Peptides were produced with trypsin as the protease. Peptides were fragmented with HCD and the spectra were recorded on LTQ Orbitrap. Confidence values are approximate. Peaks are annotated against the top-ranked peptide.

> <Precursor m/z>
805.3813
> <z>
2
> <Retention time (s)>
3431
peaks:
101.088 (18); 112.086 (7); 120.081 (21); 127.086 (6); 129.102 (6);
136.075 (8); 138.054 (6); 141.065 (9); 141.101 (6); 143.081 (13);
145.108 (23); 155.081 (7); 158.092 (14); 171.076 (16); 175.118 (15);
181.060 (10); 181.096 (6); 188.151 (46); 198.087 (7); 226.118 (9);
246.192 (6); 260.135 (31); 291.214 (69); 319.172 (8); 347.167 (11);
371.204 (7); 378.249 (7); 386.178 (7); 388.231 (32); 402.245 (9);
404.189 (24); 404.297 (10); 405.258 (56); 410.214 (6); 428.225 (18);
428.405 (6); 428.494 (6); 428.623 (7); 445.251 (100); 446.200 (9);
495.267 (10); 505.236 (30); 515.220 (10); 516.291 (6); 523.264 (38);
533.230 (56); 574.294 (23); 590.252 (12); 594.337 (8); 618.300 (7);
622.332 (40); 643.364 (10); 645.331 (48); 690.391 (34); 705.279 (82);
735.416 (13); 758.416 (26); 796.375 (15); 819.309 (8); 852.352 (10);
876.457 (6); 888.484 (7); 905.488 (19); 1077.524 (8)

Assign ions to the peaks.
  175.118 y1 +R
  388.231 y4 +GGV
  445.251 y5 +G
  574.294 y6 +E
  645.331 y7 +A
  758.416 y8 +L
  905.488 y9 +F
  1077.524 y11 +GD
  260.135 b1 +(itraq4)-D
  347.167 b2 +S
  404.189 b3 +G
  533.230 b4 +E
  590.252 b5 +G
  705.279 b6 +D
  852.352 b7 +F
  158.092 y1-NH3
  371.204 y4-NH3
  428.225 y5-NH3
  386.178 b3-H2O
  515.220 b4-H2O
  319.172 a2
  505.236 a4
  796.375 precursor-H2O^2
  112.086 immonium R-NH3
  120.081 immonium F
  145.108 intact tag

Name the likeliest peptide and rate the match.
(itraq4)-DSGEGDFLAEGGGVR
Probability: 99%